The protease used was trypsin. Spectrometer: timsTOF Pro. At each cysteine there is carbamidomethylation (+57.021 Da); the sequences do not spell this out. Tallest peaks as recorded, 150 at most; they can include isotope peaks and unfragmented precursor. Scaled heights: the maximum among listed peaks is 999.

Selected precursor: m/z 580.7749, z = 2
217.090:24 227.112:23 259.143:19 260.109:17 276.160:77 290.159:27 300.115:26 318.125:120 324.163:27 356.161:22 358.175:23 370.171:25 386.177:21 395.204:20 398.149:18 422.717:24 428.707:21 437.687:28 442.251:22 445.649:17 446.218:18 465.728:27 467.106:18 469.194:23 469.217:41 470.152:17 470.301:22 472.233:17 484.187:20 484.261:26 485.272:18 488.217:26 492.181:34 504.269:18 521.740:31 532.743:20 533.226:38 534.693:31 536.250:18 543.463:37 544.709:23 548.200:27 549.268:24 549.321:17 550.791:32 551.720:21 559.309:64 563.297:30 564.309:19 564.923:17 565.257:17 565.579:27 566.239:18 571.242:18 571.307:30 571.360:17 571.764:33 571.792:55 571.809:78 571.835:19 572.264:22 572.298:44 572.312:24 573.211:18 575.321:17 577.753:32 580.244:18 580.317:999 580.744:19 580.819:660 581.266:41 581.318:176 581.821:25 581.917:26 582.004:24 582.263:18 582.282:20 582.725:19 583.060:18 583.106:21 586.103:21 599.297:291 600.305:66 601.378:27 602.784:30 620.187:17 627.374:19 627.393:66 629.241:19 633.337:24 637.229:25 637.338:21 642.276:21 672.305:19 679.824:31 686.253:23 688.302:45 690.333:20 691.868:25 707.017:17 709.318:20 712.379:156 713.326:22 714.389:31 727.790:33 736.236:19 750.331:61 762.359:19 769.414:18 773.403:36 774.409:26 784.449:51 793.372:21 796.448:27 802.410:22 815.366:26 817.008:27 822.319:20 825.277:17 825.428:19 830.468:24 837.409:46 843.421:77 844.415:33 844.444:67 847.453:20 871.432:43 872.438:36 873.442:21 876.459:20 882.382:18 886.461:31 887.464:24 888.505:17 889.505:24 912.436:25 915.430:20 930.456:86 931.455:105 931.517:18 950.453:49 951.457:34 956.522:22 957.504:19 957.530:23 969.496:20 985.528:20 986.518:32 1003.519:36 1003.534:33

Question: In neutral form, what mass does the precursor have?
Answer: The neutral mass is 1159.535 Da, from (m/z − 1.00728) × 2.

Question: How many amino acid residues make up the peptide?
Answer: It contains 9 residues.

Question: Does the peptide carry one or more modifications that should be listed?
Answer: No, nothing to report.

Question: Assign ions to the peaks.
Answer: 276.160 -> y2 +TR | 599.297 -> y4 +HW | 712.379 -> y5 +I | 843.421 -> y6 +M | 930.456 -> y7 +S | 465.728 -> y7++ | 318.125 -> b3 +ETS | 912.436 -> y7-H2O | 300.115 -> b3-H2O | 571.764 -> p-H2O++ | 469.217 -> internal-SMIH | 600.305 -> y4 iso1

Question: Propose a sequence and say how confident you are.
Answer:
1) ETSMIHWTR (prob. 0.98)

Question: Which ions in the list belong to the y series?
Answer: y2, y4, y5, y6 and y7.

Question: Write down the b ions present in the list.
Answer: b3.

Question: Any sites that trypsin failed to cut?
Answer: No, none.

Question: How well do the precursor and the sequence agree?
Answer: Theoretical m/z = 580.7795, thus error = -7.9 ppm.